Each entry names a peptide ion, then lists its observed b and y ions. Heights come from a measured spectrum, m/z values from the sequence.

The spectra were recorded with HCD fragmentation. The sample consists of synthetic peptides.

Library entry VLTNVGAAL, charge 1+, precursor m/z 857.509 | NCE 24
(213.160,20) b2
(314.207,40) b3
(331.198,30) y4
(428.250,380) b4
(430.266,200) y5
(527.319,919) b5
(544.309,200) y6
(584.340,200) b6
(645.357,290) y7
(655.377,779) b7
(726.414,999) b8
(758.441,30) y8

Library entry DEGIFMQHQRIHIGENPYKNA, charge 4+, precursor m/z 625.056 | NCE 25
(204.098,57) y2
(245.077,310) b2
(296.658,57) y5 2+
(302.098,241) b3
(332.193,34) y3
(353.680,11) y6 2+
(415.182,57) b4
(495.256,23) y4
(503.254,23) y9 2+
(554.944,11) b14 3+
(559.625,23) y14 3+
(571.783,11) y10 2+
(592.309,126) y5
(597.958,23) b15 3+
(602.312,23) y15 3+
(635.972,80) b16 3+
(645.992,80) y16 3+
(695.015,643) y17 3+
(706.352,23) y6
(732.709,92) y18 3+
(746.859,69) b12 2+
(751.716,999) y19 3+
(770.405,23) y13 2+
(803.401,23) b13 2+
(831.912,57) b14 2+
(838.934,23) y14 2+
(896.433,23) b15 2+
(953.455,57) b16 2+

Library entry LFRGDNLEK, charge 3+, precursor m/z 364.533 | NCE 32
(147.113,999) y1
(261.160,16) b2
(276.155,343) y2
(352.180,31) b6 2+
(389.239,109) y3
(416.220,140) y7 2+
(417.261,31) b3
(474.282,31) b4
(489.754,921) y8 2+
(503.282,94) y4
(589.309,265) b5
(703.352,999) b6

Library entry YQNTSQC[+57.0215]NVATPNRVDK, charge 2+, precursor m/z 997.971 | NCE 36
(147.113,40) y1
(262.140,30) y2
(292.129,569) b2
(406.172,70) b3
(701.349,70) y12 2+
(728.405,999) y6
(829.453,380) y7
(900.490,579) y8
(999.558,140) y9
(1113.601,190) y10
(1273.632,290) y11
(1401.690,70) y12
(1488.722,140) y13

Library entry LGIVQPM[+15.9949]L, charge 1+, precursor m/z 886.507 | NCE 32
(171.113,20) b2
(279.137,140) y2
(284.197,180) b3
(376.190,999) y3
(383.265,80) b4
(504.249,30) y4
(511.324,40) b5